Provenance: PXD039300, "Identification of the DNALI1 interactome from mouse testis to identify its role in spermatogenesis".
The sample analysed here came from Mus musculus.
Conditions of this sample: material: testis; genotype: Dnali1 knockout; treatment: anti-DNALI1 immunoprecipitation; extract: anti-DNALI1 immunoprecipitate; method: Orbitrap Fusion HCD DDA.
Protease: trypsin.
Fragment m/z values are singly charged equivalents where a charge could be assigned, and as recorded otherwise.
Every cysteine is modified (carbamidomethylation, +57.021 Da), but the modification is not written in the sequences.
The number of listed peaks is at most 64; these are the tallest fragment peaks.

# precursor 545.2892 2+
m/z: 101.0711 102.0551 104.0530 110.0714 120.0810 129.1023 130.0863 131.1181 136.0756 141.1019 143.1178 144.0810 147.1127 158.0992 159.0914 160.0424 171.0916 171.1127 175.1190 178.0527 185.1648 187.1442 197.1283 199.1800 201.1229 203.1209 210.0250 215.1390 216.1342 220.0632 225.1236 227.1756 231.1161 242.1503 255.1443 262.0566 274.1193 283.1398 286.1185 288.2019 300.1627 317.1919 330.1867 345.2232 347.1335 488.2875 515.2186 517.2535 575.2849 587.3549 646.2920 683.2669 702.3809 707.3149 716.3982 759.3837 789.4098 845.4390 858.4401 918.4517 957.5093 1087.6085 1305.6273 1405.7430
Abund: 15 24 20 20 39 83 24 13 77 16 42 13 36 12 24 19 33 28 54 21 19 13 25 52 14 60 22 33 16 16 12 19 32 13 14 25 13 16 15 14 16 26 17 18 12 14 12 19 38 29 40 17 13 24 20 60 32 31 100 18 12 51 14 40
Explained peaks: y1+ (175.1190), y4+ (517.2535), y5+ (646.2920), y6+ (759.3837), y7+ (858.4401), y8+ (957.5093), b2+ (231.1161), b3+ (330.1867), y2-NH3+ (255.1443), a2+ (203.1209), Imm-E (102.0551), Imm-M (104.0530)
Putative peptide: MVVIEMNPR isolated at M+1 - favoured or VGAMSAEVLGR - outside chance
Observed mass: 1088.564 Da (M+1 peak)